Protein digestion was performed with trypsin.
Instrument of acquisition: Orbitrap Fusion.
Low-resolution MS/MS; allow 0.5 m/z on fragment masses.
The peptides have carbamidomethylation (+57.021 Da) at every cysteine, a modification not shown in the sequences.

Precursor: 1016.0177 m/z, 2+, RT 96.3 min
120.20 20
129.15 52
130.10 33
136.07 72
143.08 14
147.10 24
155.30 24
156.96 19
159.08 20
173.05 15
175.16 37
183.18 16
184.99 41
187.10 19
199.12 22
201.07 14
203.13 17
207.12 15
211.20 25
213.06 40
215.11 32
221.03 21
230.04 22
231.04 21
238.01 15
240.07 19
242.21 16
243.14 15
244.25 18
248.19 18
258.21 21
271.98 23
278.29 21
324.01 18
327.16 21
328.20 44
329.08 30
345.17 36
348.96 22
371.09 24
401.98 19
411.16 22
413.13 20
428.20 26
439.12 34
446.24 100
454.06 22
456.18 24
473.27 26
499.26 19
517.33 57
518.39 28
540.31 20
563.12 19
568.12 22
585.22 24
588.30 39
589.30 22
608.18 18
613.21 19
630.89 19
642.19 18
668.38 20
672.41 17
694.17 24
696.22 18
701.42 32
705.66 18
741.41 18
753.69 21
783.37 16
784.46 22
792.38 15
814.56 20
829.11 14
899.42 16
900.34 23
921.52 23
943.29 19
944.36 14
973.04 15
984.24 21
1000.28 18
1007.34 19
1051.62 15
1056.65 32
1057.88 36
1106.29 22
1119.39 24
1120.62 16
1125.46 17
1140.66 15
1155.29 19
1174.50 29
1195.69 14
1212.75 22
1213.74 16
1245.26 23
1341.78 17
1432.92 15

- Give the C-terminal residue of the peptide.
  The residue is lysine (K).

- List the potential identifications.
  YAPDDQEGVIELLAAPTTK
Assignment confidence: very strong, 99%

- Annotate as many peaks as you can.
  129.15 = y1-H2O, 147.10 = y1, 207.12 = a2, 248.19 = y2, 428.20 = y4-H2O, 446.24 = y4, 499.26 = y5-H2O, 517.33 = y5, 588.30 = y6, 701.42 = y7, 814.56 = y8, 1056.65 = y10, 1195.69 = y12-NH3, 1212.75 = y12, 1213.74 = y12 isotope, 1341.78 = y13

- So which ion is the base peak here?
  The peak at m/z 446.24 belongs to y4, i.e. the last 4 residues (PTTK), charge 1+.

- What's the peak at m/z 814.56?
  The peak at m/z 814.56 is the ion y8, which here means the last 8 residues (LLAAPTTK), charge 1+.

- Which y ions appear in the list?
  y1, y2, y4, y5, y6, y7, y8, y10, y12 and y13.

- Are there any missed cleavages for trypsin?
  The peptide contains none.